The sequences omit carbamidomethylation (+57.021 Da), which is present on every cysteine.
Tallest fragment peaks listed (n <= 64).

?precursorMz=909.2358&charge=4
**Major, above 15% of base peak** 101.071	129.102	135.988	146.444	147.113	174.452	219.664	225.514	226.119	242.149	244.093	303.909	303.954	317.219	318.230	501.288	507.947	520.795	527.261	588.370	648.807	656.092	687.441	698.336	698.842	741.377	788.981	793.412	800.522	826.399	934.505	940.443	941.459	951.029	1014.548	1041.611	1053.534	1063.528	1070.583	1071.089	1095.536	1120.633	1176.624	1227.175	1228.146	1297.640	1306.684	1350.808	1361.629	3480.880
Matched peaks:
m/z 147.11: y1
m/z 317.22: y3
m/z 588.37: y6
m/z 687.44: y7
m/z 800.52: y8
m/z 1070.58: y19²⁺
m/z 1227.18: y22²⁺
m/z 826.40: b7
m/z 940.44: b8
m/z 1053.53: b9
m/z 527.26: b9²⁺
m/z 648.81: b11²⁺
m/z 698.34: b12²⁺
m/z 129.10: y1-H2O
m/z 242.15: internal LAG
m/z 101.07: immonium Q
m/z 698.84: b12²⁺ 13C
m/z 1071.09: y19²⁺ 13C
Putative IDs:
1. VMDMHLVNIQDVVLQENLEKEDQILVSLAGLK (probable, 90%)
Formula: C159H269N41O51S2 | Theoretical neutral mass: 3632.9158 Da | Mass error: -0.5 ppm | Intensity explained: 41% | Backbone bonds with an ion: 12 of 31 | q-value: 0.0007 | Taxon: Mus musculus | Stretches of unproven order: V1-V7, L14-I24, S27-A29, G30-L31

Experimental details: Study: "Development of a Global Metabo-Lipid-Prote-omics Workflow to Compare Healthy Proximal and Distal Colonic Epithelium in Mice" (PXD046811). Taxonomy: Mus musculus. Sample details: genotype: wild type; health: healthy. Protein digestion was performed with trypsin. Instrument: Q Exactive HF-X (fragmentation by HCD).